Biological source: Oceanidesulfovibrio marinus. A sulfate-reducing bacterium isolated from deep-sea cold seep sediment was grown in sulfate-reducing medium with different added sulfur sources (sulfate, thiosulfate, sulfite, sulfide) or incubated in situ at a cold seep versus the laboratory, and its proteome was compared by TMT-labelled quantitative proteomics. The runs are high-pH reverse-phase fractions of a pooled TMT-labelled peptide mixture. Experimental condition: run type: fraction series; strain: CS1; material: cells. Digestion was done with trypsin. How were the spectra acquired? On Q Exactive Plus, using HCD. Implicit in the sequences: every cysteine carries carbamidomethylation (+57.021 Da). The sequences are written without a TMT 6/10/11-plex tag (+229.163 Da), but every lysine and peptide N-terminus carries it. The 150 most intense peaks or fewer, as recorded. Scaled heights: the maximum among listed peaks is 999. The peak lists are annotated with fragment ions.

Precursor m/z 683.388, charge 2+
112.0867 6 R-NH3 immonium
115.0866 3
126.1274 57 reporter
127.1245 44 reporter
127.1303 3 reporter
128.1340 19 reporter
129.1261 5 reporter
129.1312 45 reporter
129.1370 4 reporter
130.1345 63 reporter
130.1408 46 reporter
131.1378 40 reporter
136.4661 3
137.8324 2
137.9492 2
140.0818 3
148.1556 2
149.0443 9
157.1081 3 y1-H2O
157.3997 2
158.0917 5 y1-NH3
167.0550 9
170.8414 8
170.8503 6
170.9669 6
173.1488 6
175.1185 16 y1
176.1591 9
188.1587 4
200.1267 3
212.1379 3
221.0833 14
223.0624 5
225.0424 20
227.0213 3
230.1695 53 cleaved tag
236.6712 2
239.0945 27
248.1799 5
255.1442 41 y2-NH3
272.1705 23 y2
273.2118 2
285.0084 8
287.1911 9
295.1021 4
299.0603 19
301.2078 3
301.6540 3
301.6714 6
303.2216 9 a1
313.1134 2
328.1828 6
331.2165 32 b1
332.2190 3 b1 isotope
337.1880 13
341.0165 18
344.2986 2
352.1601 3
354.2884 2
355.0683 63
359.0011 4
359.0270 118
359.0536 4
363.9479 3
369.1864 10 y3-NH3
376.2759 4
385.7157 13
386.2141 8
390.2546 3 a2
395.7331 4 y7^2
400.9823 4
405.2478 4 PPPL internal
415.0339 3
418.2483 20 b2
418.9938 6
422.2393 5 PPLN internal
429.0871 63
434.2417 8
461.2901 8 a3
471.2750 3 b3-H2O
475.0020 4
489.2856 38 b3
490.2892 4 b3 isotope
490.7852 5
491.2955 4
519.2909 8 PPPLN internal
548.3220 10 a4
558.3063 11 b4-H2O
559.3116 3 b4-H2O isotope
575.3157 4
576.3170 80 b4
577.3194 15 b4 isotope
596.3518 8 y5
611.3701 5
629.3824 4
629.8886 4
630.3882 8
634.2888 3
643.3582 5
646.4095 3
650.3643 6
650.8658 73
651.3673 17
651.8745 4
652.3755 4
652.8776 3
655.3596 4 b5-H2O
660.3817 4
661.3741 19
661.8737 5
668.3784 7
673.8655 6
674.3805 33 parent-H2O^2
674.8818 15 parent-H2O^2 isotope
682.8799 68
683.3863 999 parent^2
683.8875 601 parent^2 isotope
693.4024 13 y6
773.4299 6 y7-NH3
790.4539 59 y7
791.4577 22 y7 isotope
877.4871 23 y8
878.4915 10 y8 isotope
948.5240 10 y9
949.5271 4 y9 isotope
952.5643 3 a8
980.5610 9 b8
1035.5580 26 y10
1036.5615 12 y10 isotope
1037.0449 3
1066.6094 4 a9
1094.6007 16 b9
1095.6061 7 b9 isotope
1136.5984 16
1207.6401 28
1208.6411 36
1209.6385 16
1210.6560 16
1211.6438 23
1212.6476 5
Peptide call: TSASPPPLNPR
How sure: secure, 99%
Chemical formula: C57[13C]4H101N16[15N]O18; Theoretical neutral mass: 1364.7615 Da; Intensity explained: 73%; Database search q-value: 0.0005; Neutral mass: 1364.761 Da